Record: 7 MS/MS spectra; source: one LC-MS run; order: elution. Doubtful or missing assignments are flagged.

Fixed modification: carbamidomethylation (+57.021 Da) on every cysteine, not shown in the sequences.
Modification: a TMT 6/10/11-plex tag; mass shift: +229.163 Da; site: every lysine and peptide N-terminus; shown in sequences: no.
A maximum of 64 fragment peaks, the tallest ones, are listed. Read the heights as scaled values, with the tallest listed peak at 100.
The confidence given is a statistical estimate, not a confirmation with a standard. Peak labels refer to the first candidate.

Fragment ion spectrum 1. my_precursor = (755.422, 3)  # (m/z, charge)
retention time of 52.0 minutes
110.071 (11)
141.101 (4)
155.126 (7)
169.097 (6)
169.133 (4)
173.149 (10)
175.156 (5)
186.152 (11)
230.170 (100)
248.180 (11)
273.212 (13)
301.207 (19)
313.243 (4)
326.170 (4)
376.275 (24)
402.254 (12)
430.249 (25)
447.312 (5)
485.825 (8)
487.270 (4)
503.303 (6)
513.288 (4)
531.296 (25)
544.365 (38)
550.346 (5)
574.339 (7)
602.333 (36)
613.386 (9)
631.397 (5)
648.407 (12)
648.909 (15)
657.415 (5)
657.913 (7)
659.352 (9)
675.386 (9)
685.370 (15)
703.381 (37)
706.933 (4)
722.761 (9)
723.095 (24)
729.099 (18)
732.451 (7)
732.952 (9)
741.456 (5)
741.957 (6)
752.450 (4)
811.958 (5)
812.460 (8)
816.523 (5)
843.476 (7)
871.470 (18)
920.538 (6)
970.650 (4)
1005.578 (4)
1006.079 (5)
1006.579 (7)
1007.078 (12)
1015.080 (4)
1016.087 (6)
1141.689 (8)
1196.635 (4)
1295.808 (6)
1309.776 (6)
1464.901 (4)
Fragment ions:
141.101,internal-PA-28
169.097,internal-PA
230.170,whole tag
273.212,a1
301.207,b1
326.170,internal-PVE
376.275,y1
402.254,a2
430.249,b2
447.312,y2
485.825,y5-98^2
503.303,a3
513.288,b3-18
531.296,b3
544.365,y3
550.346,y6-98^2
574.339,a4
602.333,b4
613.386,y4-98
648.407,y8-98^2
648.909,y8-98^2 isotope
675.386,a5
685.370,b5-18
703.381,b5
722.761,prec-98^3
732.451,y10-98^2
732.952,y10-98^2 isotope
811.958,b12-98^2
812.460,b12-98^2 isotope
843.476,a7
871.470,b7
970.650,y5-98
1196.635,b10
1295.808,y8-98
Leading candidate: AETATPAPVEKS[+79.9663]PAK, 99%
From protein: Histone H1.5 (H1-5, P16401)
Residues: 7-21
Order not shown by the fragments: P6-A7, P8-E10, K11-S12

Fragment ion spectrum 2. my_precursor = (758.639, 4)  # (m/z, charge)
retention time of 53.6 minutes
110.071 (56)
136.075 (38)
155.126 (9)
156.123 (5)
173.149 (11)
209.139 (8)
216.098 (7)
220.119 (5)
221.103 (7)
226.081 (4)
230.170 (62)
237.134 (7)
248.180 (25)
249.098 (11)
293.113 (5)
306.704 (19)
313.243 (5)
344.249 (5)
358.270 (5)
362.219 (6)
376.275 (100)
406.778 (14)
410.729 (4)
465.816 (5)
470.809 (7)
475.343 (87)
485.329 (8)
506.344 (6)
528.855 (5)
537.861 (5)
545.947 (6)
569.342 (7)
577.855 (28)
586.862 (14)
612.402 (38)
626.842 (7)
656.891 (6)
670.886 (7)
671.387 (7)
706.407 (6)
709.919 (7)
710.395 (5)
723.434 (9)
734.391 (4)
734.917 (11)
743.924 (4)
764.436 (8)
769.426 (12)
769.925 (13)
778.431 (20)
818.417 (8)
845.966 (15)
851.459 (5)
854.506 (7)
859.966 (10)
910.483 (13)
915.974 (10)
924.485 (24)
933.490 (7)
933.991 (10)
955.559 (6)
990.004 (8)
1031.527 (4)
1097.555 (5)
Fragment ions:
110.071,imm H
136.075,imm Y
209.139,internal-HV-28
216.098,internal-TN
230.170,whole tag
237.134,internal-HV
293.113,internal-YE
306.704,y3^2
362.219,y4-17^2
376.275,y1
406.778,b3-98^2
470.809,b4-98^2
475.343,y2
577.855,b6-98^2
612.402,y3
626.842,b6^2
670.886,b8-98^2
671.387,b8-98^2 isotope
706.407,b9-98^2
723.434,y4-17
734.917,b10-98^2
778.431,b11-98^2
818.417,b11-18^2
854.506,y5
859.966,b12-98^2
924.485,b13-98^2
955.559,y6
990.004,b14-98^2
1097.555,b16-98^2
Leading candidate: RKS[+79.9663]QVN[+0.9840]GEAGSYEMTNQHVK, 90%
From protein: CTD small phosphatase-like protein 2 (CTDSPL2, Q05D32)
Residues: 102-121
Order not shown by the fragments: R1-N6, G7-M14, N16-Q17

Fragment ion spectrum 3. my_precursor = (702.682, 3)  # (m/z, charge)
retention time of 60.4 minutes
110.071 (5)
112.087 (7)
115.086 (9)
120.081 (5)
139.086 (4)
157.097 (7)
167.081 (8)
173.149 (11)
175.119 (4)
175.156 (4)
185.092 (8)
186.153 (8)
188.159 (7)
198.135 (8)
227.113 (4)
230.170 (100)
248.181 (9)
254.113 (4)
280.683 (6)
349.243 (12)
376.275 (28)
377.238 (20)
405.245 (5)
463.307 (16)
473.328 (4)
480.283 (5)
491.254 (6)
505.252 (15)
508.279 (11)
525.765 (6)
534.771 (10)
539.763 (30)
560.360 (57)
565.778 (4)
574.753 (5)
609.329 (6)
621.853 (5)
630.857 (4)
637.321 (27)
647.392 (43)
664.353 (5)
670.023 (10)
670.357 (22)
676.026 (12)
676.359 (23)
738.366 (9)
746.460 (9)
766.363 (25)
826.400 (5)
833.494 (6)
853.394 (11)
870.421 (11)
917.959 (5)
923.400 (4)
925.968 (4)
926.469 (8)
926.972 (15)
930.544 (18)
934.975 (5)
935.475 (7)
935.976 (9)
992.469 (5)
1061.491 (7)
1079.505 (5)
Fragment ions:
112.087,imm R-17
120.081,imm F
157.097,internal-SP-28
167.081,internal-SP-18
185.092,internal-SP
230.170,whole tag
280.683,y3^2
349.243,a1
376.275,y1
377.238,b1
463.307,y2
480.283,a2
508.279,b2
539.763,b7-98^2
560.360,y3
609.329,a3
621.853,y10-98^2
637.321,b3
647.392,y4
670.023,prec-98^3
670.357,prec-98^3 isotope
738.366,a4
746.460,y5
766.363,b4
833.494,y6
930.544,y7
Leading candidate: FMEQ[+0.9840]S[+79.9663]RSPSVSPSK, 85%; or something else, 15%
From protein: Syndetin (VPS50, Q96JG6)
Residues: 488-501
Order not shown by the fragments: S5-S7

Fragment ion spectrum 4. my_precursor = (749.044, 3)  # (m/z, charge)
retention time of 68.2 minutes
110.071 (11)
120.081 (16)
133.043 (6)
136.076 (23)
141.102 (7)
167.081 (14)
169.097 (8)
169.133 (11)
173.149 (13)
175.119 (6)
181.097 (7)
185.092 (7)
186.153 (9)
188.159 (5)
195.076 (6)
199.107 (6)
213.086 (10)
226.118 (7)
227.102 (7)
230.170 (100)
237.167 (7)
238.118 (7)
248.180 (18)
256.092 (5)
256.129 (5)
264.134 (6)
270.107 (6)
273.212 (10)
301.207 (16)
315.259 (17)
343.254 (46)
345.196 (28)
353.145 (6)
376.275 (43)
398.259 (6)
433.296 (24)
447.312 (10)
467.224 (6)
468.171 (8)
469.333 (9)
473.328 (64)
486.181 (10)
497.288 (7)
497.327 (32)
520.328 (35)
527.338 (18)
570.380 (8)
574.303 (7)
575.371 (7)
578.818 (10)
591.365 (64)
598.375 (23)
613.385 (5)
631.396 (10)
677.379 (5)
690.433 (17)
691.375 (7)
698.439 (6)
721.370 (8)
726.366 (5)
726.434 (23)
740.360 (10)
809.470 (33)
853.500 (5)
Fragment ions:
136.076,imm Y
230.170,whole tag
238.118,internal-PSA-18
256.129,internal-PSA
270.107,internal-PN[+0.9840]G
315.259,a1
343.254,b1
376.275,y1
433.296,y2
486.181,internal-PN[+0.9840]GTD
520.328,y3
527.338,b3
570.380,a4
591.365,y4
598.375,b4
690.433,y5
698.439,a5
726.434,b5
809.470,b6-98
853.500,y6
Leading candidate: LPSAQT[+79.9663]PN[+0.9840]GTDYVASGK, 60%; or LPSAQT[+79.9663]PNGTDYVASGK as its M+1 isotope, 30%
From protein: Protein PRRC2C (PRRC2C, Q9Y520)
Residues: 1960-1976

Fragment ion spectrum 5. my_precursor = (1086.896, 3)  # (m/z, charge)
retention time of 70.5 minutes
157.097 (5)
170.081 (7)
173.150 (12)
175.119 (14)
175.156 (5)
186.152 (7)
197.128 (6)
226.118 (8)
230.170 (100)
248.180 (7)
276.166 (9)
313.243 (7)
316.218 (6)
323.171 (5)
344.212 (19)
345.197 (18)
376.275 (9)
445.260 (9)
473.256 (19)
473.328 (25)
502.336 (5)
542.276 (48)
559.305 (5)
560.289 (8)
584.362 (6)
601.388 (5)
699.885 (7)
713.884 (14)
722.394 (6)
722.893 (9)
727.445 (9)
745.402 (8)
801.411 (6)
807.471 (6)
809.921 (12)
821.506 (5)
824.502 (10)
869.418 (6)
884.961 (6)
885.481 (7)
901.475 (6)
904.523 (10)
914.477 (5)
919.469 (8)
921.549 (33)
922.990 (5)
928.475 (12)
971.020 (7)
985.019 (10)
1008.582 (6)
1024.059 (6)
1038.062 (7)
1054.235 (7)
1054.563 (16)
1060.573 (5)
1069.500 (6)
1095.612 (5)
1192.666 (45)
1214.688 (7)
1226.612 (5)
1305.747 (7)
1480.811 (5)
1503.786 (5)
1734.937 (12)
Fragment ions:
175.119,y1
226.118,internal-PQ
230.170,whole tag
276.166,y2
323.171,internal-PPQ
345.197,b1
445.260,a2
473.256,b2
502.336,y4
542.276,b3-98
584.362,internal-EKP
713.884,b9-98^2
727.445,y6
807.471,y7-17
824.502,y7
869.418,b6-98
884.961,b13-98^2
885.481,internal-PTEAEK
904.523,y8-17
921.549,y8
928.475,b14-98^2
985.019,b15-98^2
1008.582,y9
1054.235,prec-98^3
1054.563,prec-98^3 isotope
1069.500,b8-98
1095.612,y10
1192.666,y11
1305.747,y12
1734.937,y17
Leading candidate: N[+0.9840]QS[+79.9663]PTEAEKPASSSLPSSPPPQLLTR, 80%; or NQ[+0.9840]S[+79.9663]PTEAEKPASSSLPSSPPPQLLTR, 10%
From protein: Nuclear pore complex protein Nup88 (NUP88, Q99567)
Residues: 33-58

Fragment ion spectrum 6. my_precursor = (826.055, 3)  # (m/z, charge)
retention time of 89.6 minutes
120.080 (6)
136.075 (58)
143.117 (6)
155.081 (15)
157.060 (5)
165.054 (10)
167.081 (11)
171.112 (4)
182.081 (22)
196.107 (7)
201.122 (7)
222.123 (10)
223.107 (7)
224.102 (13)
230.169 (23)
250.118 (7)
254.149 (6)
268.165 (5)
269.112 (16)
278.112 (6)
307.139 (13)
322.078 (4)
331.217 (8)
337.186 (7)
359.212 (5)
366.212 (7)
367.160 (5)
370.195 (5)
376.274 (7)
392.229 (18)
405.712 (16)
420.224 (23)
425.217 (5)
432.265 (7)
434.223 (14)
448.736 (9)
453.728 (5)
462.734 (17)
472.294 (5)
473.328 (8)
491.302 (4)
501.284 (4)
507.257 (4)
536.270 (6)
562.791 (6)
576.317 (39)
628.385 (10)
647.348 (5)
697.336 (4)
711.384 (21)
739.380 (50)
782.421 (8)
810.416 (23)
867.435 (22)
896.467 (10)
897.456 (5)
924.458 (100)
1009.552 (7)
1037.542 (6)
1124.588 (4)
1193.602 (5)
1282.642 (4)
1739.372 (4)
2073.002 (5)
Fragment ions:
136.075,imm Y
143.117,internal-GL-28
155.081,internal-PG
171.112,internal-GL
182.081,y1
201.122,internal-LS
230.169,whole tag
268.165,internal-PGL
269.112,y2
278.112,internal-YGG
322.078,internal-S[+79.9663]PG
331.217,b1
432.265,b2
491.302,a3
501.284,b3-18
536.270,y5
576.317,b4
711.384,a5
739.380,b5
782.421,a6
810.416,b6
867.435,b7
896.467,a8
924.458,b8
1009.552,a9
1037.542,b9
1193.602,b11-18
1282.642,b12
Leading candidate: TTSGYAGGLSSAYGGLTS[+79.9663]PGLSY, 70%; or TTSGYAGGLSSAY[+79.9663]GGLTSPGLSY, 15%; or TTSGYAGGLSSAYGGLT[+79.9663]SPGLSY, 10%
From protein: Keratin, type II cytoskeletal 8 (KRT8, P05787)
Residues: 415-437

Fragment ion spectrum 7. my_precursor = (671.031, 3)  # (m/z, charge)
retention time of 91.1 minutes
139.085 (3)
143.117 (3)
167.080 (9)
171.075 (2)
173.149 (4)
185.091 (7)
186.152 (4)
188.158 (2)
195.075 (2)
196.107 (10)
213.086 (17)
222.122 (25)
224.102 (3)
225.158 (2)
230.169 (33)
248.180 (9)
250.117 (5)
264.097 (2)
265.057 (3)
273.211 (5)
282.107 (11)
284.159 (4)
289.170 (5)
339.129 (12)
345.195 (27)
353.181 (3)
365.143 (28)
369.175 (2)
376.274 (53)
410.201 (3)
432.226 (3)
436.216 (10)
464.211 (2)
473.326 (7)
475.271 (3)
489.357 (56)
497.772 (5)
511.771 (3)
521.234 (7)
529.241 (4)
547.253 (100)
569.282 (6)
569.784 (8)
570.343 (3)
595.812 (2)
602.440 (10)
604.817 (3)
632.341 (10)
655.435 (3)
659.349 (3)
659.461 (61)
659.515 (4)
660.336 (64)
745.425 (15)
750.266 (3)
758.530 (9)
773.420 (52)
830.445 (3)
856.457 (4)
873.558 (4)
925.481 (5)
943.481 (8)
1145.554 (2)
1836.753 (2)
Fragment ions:
167.080,internal-SP-18
185.091,internal-SP
213.086,internal-PD
230.169,whole tag
345.195,b1
369.175,internal-PDVG
376.274,y1
432.226,b2
489.357,y2
529.241,b3-18
547.253,b3
602.440,y3
632.341,a4
659.461,y4
660.336,b4
745.425,a5
758.530,y5
773.420,b5
856.457,b6-98
873.558,y6
943.481,b7-98
Leading candidate: N[+0.9840]SDLLT[+79.9663]SPDVGLLK, 90%
From protein: Transcription factor Jun (JUN, P05412)
Residues: 57-70
Order not shown by the fragments: T6-P8

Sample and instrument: The sample derives from Homo sapiens. Conditions of this sample: strain: HuCCT1; material: biliary tract cancer cells; extract: IMAC phosphopeptide enrichment. Digestion: trypsin. Instrument | Q Exactive.